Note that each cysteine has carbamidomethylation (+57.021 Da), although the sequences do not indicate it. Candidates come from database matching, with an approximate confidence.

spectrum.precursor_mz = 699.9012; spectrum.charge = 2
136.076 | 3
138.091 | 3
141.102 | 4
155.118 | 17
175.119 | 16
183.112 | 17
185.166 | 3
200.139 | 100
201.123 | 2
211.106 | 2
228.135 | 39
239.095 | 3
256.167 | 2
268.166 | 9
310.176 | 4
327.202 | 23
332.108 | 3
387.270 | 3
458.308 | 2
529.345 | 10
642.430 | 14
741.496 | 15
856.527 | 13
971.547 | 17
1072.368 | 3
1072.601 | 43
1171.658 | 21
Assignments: 175.119: y1 +R, 387.270: y3 +LV, 458.308: y4 +A, 529.345: y5 +A, 642.430: y6 +L, 741.496: y7 +V, 856.527: y8 +D, 971.547: y9 +D, 1072.601: y10 +T, 1171.658: y11 +V, 228.135: b2 +NL, 327.202: b3 +V, 211.106: b2-17, 310.176: b3-17, 200.139: a2, 183.112: internal VT-18, 201.123: internal VT, 256.167: internal LAA, 332.108: internal TDD
Call: NLVTDDVLAALVR, high
Explained intensity: 89% | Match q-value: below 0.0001 | Measured neutral mass: 1397.788 Da

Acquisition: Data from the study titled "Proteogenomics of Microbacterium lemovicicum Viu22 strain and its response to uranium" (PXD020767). The sample analysed here came from Microbacterium sp. LEw-1055. Conditions of this sample: strain: Viu22. Digestion: trypsin. Source instrument: Q Exactive HF.